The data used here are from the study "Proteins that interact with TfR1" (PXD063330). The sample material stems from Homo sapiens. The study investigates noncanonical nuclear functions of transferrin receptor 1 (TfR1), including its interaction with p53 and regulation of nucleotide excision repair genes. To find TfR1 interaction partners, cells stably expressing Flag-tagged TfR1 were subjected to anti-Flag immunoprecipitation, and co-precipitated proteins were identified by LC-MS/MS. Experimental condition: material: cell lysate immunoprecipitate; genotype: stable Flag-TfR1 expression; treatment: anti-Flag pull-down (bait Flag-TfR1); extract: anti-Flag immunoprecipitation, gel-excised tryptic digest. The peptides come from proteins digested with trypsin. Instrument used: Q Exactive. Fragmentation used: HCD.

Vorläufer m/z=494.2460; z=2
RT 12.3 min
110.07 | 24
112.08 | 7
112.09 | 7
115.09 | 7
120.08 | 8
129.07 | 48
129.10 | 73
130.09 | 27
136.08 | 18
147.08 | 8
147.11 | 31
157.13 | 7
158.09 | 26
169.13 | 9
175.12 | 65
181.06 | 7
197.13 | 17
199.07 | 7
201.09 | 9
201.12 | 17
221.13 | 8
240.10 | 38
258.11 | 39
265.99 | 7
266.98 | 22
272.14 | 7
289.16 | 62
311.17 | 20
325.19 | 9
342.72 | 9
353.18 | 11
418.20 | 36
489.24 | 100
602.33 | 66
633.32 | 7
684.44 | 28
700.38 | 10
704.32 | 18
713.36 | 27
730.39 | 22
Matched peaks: 175.12 -> y1 +R | 289.16 -> y3 +GG | 418.20 -> y4 +E | 489.24 -> y5 +A | 602.33 -> y6 +L | 730.39 -> y7 +Q | 129.07 -> b2 +GA | 258.11 -> b3 +E | 158.09 -> y1-NH3 | 272.14 -> y3-NH3 | 713.36 -> y7-NH3 | 240.10 -> b3-H2O | 201.09 -> int. AE | 112.09 -> Imm-R-NH3
Interpretation: GAEQLAEGGR (secure)
Elemental formula: C39H66N14O16; Calculated mass: 986.4781 Da; Share of listed intensity explained: 57%; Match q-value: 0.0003; Source protein: RNA cytosine C(5)-methyltransferase NSUN2 (NSUN2, Q08J23); Position in protein: 306-315; Species: Homo sapiens; Observed mass: 986.477 Da; Residues the ladder does not order: G1-A2